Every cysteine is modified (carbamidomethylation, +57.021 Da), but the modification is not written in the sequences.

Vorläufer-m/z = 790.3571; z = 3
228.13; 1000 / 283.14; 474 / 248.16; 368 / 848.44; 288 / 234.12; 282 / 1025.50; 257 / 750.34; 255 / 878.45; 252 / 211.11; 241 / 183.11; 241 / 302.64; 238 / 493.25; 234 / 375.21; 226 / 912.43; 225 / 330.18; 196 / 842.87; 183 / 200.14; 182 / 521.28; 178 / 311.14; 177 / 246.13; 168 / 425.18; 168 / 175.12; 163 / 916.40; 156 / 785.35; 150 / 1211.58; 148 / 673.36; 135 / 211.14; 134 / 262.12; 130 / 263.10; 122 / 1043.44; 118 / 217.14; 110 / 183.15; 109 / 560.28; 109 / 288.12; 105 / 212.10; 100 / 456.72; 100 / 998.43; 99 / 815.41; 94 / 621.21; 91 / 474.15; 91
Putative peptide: INFYFDENDWFKNDCITK (firm)
Chemical formula: C109H149N25O33S
Theoretical neutral mass: 2368.0470 Da
Precursor mass error: +1.0 ppm
Cleavages seen: 12 of 17
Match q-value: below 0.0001
From protein: Phosphatase 2a inhibitor i2pp2a (EmuJ_000465500, A0A068XZ08)
Location: 157-174
Protein's organism: Echinococcus multilocularis
Neutral mass: 2368.049 Da
Peak labels:
* 200.14 = a2
* 211.11 = b2-17
* 228.13 = b2
* 234.12 = internal NF-28
* 248.16 = y2
* 262.12 = internal NF
* 263.10 = internal FD
* 283.14 = internal FY-28
* 311.14 = internal FY
* 375.21 = b3
* 425.18 = internal NFY
* 474.15 = internal DEND
* 521.28 = y4
* 750.34 = y6
* 785.35 = y12^2
* 842.87 = y13^2
* 878.45 = y7
* 916.40 = y14^2
* 1025.50 = y8
* 1043.44 = b8
* 1211.58 = y9

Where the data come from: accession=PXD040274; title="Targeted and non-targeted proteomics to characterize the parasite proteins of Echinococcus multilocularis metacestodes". The sample comes from Echinococcus multilocularis. Sample details: material: metacestode vesicle tissue; method: nanoLC C18, Q Exactive, data-dependent label-free. Enzyme: trypsin. Tandem mass spectra were obtained by HCD.